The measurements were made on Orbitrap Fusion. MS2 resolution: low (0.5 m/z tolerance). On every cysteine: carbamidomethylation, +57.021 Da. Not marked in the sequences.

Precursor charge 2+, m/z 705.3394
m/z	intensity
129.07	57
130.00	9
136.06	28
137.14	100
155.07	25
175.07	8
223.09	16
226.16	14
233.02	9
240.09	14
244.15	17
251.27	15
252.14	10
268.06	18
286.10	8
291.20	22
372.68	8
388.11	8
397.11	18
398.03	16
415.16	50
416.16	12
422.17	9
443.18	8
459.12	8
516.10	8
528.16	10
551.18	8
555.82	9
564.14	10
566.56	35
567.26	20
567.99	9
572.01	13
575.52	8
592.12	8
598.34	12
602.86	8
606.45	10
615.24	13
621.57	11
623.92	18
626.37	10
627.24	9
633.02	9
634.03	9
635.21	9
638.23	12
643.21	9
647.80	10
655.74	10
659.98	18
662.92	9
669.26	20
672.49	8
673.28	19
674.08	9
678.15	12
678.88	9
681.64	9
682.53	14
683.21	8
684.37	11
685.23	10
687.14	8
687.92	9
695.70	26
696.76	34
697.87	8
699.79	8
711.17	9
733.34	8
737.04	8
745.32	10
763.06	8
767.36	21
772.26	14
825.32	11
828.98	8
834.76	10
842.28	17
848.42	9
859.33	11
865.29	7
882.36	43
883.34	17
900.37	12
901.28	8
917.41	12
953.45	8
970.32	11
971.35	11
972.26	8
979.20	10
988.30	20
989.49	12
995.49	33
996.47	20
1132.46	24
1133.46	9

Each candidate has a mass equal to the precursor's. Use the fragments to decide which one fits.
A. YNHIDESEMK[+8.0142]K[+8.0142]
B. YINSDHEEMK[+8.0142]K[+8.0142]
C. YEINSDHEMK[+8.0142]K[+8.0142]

YNHIDESEMK[+8.0142]K[+8.0142], listed as A. Matched b and y ions by option: 17 for A, 9 for B and 8 for C.

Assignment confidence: 99%
Matched peaks:
137.14	y1-H2O
155.07	y1
291.20	y2
397.11	b3-H2O
415.16	b3
416.16	b3 M+1
422.17	y3
528.16	b4
566.56	y9 2+
623.92	y10 2+
638.23	y5
643.21	b5
696.76	precursor-H2O 2+
767.36	y6
772.26	b6
842.28	b7-NH3
859.33	b7
865.29	y7-NH3
882.36	y7
883.34	y7 M+1
970.32	b8-H2O
971.35	b8-NH3
972.26	b8-NH3 M+1
988.30	b8
989.49	b8 M+1
995.49	y8
996.47	y8 M+1
1132.46	y9
1133.46	y9 M+1